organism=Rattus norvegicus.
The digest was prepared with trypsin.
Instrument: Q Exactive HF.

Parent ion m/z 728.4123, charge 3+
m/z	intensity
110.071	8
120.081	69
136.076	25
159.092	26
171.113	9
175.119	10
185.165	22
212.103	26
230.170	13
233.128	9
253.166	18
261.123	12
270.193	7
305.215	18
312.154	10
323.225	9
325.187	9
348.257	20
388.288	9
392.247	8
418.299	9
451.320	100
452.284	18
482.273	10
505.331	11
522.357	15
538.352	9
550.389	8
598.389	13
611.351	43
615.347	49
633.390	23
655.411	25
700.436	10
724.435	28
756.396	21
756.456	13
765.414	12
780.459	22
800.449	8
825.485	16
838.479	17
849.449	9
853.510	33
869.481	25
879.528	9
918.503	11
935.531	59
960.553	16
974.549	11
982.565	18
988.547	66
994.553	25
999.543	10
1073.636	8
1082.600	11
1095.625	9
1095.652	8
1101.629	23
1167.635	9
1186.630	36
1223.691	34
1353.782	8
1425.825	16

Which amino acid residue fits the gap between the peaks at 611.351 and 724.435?
The gap amounts to 113.084; the matching residue is leucine or isoleucine (L/I) at residue mass 113.084.

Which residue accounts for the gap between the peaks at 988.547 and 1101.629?
Spacing 113.082 -> leucine or isoleucine (L/I), residue mass 113.084.

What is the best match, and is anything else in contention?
{"(tmtpro)-FYLPYIFPNLC(cam)K(tmtpro)": "high"}

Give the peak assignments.
451.320	y1
611.351	y2
724.435	y3
838.479	y4
935.531	y5
1082.600	y6
452.284	b1
615.347	b2
825.485	b4
988.547	b5
1101.629	b6
918.503	y5-NH3
700.436	a3
960.553	a5
1073.636	a6
212.103	PN internal
233.128	PY-CO internal
261.123	PY internal
325.187	PNL internal
120.081	imm. F
136.076	imm. Y
305.215	cleaved tag

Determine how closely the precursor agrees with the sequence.
That is an error of +0.2 ppm, since the calculated m/z is 728.4121.

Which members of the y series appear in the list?
y1, y2, y3, y4, y5 and y6.

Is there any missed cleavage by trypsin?
Count: 0.